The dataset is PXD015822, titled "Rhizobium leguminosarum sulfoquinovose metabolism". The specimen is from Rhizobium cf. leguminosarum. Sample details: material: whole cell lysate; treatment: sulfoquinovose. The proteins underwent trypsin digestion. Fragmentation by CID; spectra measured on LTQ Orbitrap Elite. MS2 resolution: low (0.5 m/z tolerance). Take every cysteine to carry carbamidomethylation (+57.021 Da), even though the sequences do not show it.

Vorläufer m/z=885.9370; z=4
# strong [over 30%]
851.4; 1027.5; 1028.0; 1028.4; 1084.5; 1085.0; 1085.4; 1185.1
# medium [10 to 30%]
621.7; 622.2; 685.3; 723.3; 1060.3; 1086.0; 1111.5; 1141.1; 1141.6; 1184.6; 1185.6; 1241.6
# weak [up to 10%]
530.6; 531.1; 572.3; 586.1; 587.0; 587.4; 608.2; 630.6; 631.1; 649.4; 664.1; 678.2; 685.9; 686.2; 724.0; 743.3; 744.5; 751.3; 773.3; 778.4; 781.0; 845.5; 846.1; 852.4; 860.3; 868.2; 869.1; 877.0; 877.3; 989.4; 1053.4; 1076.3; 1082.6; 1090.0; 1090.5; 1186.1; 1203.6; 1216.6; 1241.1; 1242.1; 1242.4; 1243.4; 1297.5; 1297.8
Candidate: AAHGESSGYEALSINPVALIHSENPDQDLVAHAK [good, 90%]
Mods: none | Molecular formula: C153H238N44O53 | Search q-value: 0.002 | Observed mass: 3539.719 Da
Fragment ions: 1027.5 -> y19++, 1085.0 -> y20++, 1141.6 -> y21++, 1185.1 -> y22++, 1241.6 -> y23++, 851.4 -> y24+++, 860.3 -> b9, 989.4 -> b10, 1060.3 -> b11, 530.6 -> b11++, 622.2 -> b7-H2O